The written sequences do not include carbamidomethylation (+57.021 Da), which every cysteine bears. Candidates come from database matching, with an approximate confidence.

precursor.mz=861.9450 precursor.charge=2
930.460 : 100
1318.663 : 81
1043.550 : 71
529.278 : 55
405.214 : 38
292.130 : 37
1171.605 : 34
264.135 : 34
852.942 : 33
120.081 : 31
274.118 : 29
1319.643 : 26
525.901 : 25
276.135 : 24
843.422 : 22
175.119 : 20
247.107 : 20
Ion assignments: 120.081: imm. F | 175.119: y1 | 264.135: a2 | 274.118: b2-H2O | 276.135: FQ internal | 292.130: b2 | 405.214: b3 | 529.278: y4 | 843.422: y7 | 852.942: precursor-H2O++ | 930.460: y8 | 1043.550: y9 | 1171.605: y10 | 1318.663: y11
Sequence: QYIFQLSSLNPQER 99%
Calculated monoisotopic mass: 1721.8737 Da
Precursor error: +1.0 ppm
Cleavages seen: 8 of 13
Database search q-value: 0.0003
Source protein: DNA topoisomerase 2-binding protein 1 (TOPBP1, Q92547)
Position in protein: 1267-1280
Species: Homo sapiens

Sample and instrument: Sample source (organism): Homo sapiens. The sample: strain: 5-8F nasopharyngeal carcinoma cell line; material: cell lysate; health: nasopharyngeal carcinoma; extract: anti-EphA2 co-immunoprecipitate, SDS-PAGE in-gel tryptic digest. Protein cleavage by trypsin. Spectra were recorded on Q Exactive using HCD fragmentation.